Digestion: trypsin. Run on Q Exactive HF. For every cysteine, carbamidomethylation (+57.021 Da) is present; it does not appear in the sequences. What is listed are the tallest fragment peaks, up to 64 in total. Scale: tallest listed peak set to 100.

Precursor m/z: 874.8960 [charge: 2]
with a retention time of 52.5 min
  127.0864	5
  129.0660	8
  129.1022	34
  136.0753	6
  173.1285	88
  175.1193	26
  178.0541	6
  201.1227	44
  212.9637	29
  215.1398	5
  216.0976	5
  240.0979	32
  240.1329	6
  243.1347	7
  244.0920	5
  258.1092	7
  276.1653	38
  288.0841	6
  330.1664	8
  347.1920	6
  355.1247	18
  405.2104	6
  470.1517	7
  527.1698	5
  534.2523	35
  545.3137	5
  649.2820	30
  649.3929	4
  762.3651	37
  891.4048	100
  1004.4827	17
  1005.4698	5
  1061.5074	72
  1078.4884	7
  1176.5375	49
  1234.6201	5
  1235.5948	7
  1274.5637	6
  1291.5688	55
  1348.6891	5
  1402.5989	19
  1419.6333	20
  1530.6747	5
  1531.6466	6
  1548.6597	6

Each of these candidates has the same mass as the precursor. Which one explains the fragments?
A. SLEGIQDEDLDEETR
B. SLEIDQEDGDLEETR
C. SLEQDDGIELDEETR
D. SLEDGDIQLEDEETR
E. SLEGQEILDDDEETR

The peptide is SLEQDDGIELDEETR (C).

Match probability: 0.99
Marked peaks:
m/z 173.13: a2
m/z 175.12: y1
m/z 201.12: b2
m/z 215.14: LE-CO internal
m/z 216.10: QD-CO internal
m/z 240.10: EQ-H2O internal
m/z 243.13: LE internal
m/z 244.09: QD internal
m/z 258.11: EQ internal
m/z 276.17: y2
m/z 288.08: DDG internal
m/z 330.17: b3
m/z 405.21: y3
m/z 534.25: y4
m/z 649.28: y5
m/z 762.37: y6
m/z 891.40: y7
m/z 1004.48: y8
m/z 1061.51: y9
m/z 1176.54: y10
m/z 1291.57: y11
m/z 1402.60: y12-NH3
m/z 1419.63: y12
m/z 1530.67: y13-H2O
m/z 1531.65: y13-NH3
m/z 1548.66: y13